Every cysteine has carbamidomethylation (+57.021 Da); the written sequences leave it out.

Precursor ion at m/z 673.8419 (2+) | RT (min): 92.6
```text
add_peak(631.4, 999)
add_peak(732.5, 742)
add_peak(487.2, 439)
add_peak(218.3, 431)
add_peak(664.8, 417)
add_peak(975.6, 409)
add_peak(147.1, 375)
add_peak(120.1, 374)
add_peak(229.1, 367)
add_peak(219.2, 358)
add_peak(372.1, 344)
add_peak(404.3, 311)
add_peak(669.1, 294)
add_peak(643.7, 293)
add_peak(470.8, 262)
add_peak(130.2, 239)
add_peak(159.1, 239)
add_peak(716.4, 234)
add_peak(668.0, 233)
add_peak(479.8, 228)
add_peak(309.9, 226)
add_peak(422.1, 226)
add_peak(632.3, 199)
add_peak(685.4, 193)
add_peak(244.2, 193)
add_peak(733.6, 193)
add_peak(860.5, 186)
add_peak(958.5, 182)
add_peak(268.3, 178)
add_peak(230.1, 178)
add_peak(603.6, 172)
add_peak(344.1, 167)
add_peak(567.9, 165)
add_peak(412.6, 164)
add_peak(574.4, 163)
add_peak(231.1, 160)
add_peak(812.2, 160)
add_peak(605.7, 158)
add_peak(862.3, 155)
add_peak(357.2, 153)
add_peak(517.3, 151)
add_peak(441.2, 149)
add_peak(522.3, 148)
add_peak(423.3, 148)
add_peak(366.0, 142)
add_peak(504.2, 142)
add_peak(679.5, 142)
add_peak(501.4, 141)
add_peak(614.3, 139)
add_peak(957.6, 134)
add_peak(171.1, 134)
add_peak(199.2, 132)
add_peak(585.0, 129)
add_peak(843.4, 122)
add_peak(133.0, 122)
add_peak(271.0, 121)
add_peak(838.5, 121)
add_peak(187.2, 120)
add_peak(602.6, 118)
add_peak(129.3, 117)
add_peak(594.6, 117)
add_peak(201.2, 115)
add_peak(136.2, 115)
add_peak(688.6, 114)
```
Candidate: (pyro)-QFIDQTGGLWAK
Confidence: 0.99
Modifications: cyclisation to pyroglutamate on the N-terminus; Chemical formula: C63H91N15O18; Calculated mass: 1345.6667 Da; Error: +1.9 ppm; Share of listed intensity explained: 46%; Bonds covered: 9 of 11; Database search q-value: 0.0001; Source protein: NAD(P)H dehydrogenase (quinone) (Mext_4280, A9VY95); Location: 89-100; Species: Methylorubrum extorquens; Observed mass: 1345.669 Da
Peak assignments: 147.1 y(1) | 218.3 y(2) | 404.3 y(3) | 517.3 y(4) | 574.4 y(5) | 631.4 y(6) | 732.5 y(7) | 860.5 y(8) | 975.6 y(9) | 372.1 b(3) | 487.2 b(4) | 716.4 b(6) | 201.2 y(2)-NH3 | 843.4 y(8)-NH3 | 958.5 y(9)-NH3 | 664.8 p-H2O(2+) | 120.1 imm(F) | 159.1 imm(W) | 632.3 y(6)+i | 733.6 y(7)+i

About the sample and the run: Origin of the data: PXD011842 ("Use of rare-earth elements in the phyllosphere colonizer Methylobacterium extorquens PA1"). In terms of species, the sample is from Methylorubrum extorquens PA1. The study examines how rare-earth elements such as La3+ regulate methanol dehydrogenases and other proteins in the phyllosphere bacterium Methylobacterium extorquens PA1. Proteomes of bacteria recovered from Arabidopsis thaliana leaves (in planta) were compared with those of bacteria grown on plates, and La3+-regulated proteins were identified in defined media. Sample details: strain: PA1; material: bacterial cells; setting: in planta (Arabidopsis thaliana phyllosphere). Proteolysis: trypsin. Note that the data were acquired on Orbitrap Fusion with HCD fragmentation. Fragment masses are of low resolution, good to about 0.5 m/z.